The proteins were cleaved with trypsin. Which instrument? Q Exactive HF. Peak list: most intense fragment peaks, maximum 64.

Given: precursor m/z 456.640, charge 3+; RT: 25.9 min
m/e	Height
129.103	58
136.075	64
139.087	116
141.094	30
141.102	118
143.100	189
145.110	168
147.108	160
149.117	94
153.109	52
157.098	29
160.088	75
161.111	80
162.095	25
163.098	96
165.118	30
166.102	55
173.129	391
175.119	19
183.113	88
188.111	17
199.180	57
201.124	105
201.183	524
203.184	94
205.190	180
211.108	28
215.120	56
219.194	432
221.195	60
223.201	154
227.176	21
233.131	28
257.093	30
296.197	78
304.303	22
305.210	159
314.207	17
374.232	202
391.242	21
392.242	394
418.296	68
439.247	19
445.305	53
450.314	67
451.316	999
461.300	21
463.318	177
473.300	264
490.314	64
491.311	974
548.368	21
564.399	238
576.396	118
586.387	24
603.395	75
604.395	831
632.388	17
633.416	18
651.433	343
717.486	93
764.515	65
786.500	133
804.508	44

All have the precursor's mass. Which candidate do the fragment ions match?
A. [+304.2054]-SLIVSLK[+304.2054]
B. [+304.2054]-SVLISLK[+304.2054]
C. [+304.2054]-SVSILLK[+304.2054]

Which one? B, [+304.2054]-SVLISLK[+304.2054]. Ion matches (b and y): 6 for A, 8 for B and 5 for C.

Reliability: 99%
Annotation:
ion	m/z
y(1)	451.316
b(2)	491.311
b(3)	604.395
b(1)	392.242
int IS-CO	173.129
y(3)	651.433
b(2)-H2O	473.300
y(2)	564.399
a(2)	463.318
tag ion	305.210
b(5)-H2O	786.500
a(3)	576.396
int IS	201.124
int IS-H2O	183.113
int LIS-H2O	296.197
y(4)	764.515
int LI-CO	199.180
b(5)	804.508
b(3)-H2O	586.387
int LI	227.176
y(3)-H2O	633.416
int LIS	314.207